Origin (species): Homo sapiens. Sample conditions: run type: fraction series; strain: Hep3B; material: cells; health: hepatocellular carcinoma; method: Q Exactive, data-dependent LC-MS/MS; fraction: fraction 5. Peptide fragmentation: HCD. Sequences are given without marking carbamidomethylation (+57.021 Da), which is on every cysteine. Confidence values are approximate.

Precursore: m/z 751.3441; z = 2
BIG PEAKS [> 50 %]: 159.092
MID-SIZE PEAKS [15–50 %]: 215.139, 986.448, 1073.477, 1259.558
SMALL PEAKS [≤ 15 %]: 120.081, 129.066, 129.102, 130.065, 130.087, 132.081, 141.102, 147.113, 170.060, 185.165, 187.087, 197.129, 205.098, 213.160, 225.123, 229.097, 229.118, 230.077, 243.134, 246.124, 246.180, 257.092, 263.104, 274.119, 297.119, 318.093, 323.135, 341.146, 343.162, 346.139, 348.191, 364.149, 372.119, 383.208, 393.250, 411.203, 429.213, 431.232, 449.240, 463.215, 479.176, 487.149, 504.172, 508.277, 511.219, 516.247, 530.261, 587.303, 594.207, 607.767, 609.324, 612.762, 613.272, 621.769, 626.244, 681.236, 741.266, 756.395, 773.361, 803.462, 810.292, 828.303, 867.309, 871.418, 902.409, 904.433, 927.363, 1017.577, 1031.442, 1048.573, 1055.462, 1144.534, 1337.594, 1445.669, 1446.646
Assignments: y1 +K (147.113), y2 +V (246.180), y3 +F (393.250), y4 +D (508.277), y5 +T (609.324), y6 +F (756.395), y7 +N(+0.98) (871.418), y8 +D (986.448), y9 +S (1073.477), y10 +W (1259.558), b2 +EL (243.134), b3 +W (429.213), b4 +S (516.247), y1-H2O (129.102), y1-NH3 (130.087), y9-H2O (1055.462), y10-NH3++ (621.769), b2-H2O (225.123), b3-H2O (411.203), a2 (215.139), internal WS-CO (246.124), internal N(+0.98)F (263.104), internal WS (274.119), internal SDN(+0.98) (318.093), internal N(+0.98)FT-H2O (346.139), internal N(+0.98)FT (364.149), internal DN(+0.98)FT (479.176), internal WSDN(+0.98) (504.172), internal FTDF (511.219), immonium F (120.081), immonium W (159.092)
Leading candidate: ELWSDN(+0.98)FTDFVK
Conf.: high
Modifications: deamidation on N6 | Molecular formula: C70H96N14O23 | Calculated mass: 1500.6773 Da | Mass error: -2.4 ppm | Intensity explained: 73% | Protein: Serine/threonine-protein kinase 4 (STK4, Q13043) | Species: Homo sapiens | Observed mass: 1500.674 Da